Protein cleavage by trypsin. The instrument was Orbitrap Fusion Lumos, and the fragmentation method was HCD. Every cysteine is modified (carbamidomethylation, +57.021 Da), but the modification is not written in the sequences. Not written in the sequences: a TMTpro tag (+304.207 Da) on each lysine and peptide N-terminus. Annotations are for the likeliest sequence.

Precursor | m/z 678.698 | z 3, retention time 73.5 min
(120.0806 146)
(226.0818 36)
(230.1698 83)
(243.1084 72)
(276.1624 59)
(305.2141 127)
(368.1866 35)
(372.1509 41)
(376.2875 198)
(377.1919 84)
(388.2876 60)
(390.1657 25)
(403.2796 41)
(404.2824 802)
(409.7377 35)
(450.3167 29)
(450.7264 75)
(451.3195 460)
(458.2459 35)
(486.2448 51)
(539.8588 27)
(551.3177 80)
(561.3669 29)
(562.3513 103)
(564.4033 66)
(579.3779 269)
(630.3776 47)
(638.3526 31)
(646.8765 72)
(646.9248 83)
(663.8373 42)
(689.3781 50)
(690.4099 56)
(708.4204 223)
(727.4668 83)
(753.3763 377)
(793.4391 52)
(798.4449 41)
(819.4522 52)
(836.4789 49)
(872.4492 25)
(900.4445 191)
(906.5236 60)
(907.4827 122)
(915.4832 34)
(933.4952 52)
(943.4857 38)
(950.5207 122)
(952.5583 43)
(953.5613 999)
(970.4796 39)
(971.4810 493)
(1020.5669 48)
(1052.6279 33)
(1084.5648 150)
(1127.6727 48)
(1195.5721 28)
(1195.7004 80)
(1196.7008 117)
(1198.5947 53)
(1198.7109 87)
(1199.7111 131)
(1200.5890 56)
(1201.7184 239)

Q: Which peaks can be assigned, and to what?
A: 120.0806 [imm F] | 243.1084 [int. NQ] | 305.2141 [tag ion] | 372.1509 [int. NQE] | 376.2875 [a1] | 404.2824 [b1] | 409.7377 [y4-H2O++] | 451.3195 [y1] | 551.3177 [b2] | 561.3669 [y2-H2O] | 562.3513 [y2-NH3] | 579.3779 [y2] | 638.3526 [b3] | 689.3781 [b4-CH4SO] | 690.4099 [y3-H2O] | 708.4204 [y3] | 753.3763 [b4] | 819.4522 [y4-NH3] | 836.4789 [y4] | 872.4492 [a5] | 900.4445 [b5] | 907.4827 [b6-CH4SO] | 933.4952 [y5-NH3] | 943.4857 [a6] | 950.5207 [y5] | 971.4810 [b6] | 1020.5669 [b7-CH4SO] | 1084.5648 [b7]

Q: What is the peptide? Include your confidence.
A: {"VM(+15.99)SDFAINQEQK": 0.99}

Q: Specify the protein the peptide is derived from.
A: Small ribosomal subunit protein mS39 (PTCD3, Q96EY7), residues 649 to 660.

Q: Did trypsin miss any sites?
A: None.

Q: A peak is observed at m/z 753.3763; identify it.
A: The ion b4 accounts for m/z 753.3763: the first 4 residues (VMSD), charge 1+.